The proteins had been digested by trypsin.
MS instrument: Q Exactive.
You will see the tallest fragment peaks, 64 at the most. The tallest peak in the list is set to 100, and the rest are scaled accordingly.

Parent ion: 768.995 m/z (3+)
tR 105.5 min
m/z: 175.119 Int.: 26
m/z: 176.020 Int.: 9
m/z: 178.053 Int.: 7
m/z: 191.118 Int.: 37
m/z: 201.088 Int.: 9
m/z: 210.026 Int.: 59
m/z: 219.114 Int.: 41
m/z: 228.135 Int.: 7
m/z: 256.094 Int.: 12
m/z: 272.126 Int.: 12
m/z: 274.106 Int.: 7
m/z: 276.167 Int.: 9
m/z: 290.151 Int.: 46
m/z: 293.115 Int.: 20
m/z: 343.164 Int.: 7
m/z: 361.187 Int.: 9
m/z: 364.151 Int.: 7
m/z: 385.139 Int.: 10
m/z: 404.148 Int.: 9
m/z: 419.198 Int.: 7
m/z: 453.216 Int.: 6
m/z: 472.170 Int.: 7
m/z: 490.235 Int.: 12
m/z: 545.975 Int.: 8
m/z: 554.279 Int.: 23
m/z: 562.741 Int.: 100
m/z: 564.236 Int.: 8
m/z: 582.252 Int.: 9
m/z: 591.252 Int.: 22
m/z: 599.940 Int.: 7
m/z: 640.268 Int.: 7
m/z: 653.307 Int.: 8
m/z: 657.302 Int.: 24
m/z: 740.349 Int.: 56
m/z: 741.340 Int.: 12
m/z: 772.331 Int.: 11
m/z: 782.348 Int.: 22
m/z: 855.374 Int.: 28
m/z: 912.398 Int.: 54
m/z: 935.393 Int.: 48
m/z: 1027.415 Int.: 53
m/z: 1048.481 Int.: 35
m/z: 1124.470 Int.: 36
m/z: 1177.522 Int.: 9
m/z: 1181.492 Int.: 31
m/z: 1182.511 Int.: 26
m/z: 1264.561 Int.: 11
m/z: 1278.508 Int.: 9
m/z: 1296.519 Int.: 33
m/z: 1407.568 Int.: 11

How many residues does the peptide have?
21 residues long.

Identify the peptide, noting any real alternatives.
AFAAEYEVQDGPN[Deamidated]GDGEMFTR (prob. 0.99)

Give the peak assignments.
175.119 y1; 191.118 a2; 201.088 int AE; 219.114 b2; 228.135 int VQ; 272.126 int AAE; 276.167 y2; 290.151 b3; 293.115 int EY; 343.164 int VQD; 361.187 b4; 364.151 int AEY; 385.139 int DGPN[Deamidated]; 419.198 int FAAE; 490.235 b5; 554.279 y4; 562.741 y10(2+); 582.252 y11-H2O(2+); 591.252 y11(2+); 653.307 b6; 740.349 y6; 782.348 b7; 855.374 y7; 912.398 y8; 1027.415 y9; 1124.470 b10; 1181.492 b11; 1278.508 y12-H2O; 1296.519 y12; 1407.568 y13-NH3

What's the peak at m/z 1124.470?
The ion b10 accounts for m/z 1124.470: the first 10 residues (AFAAEYEVQD), charge 1+.

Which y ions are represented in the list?
y1, y2, y4, y6, y7, y8, y9, y10, y11 and y12.

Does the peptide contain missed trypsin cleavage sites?
There are none.

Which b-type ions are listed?
b2, b3, b4, b5, b6, b7, b10 and b11.